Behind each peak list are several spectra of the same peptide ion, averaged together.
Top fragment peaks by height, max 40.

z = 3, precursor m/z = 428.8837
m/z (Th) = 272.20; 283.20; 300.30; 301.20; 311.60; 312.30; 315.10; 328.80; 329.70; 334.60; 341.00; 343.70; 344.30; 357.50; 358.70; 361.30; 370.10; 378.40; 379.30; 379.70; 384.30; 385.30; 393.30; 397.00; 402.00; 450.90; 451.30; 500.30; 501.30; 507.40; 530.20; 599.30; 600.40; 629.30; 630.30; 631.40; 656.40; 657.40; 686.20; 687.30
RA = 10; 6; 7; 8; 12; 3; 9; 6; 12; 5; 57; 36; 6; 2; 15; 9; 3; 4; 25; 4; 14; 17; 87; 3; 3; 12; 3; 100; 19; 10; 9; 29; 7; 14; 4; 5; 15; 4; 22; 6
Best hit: AHSSM(+15.99)VGVDLPR
Certainty: 0.99
Mods: oxidation on M5 | Monoisotopic mass: 1283.6292 Da | Species: Schizosaccharomyces pombe | Residues whose order the peaks leave open: A1-M5, P11-R12
Marked peaks: 272.20 [y2], 385.30 [y3], 500.30 [y4], 599.30 [y5], 300.30 [y5^2+], 656.40 [y6], 328.80 [y6^2+], 378.40 [y7^2+], 530.20 [b5], 629.30 [b6], 315.10 [b6^2+], 686.20 [b7], 343.70 [b7^2+], 393.30 [b8^2+], 450.90 [b9^2+], 507.40 [b10^2+], 384.30 [b8-H2O^2+], 501.30 [y4 isotope], 600.40 [y5 isotope], 630.30 [b6 isotope], 657.40 [y6 isotope], 687.30 [b7 isotope]

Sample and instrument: The sample was obtained from Schizosaccharomyces pombe. Fragmentation technique: CID. Expect fragment mass errors of up to 0.5 m/z.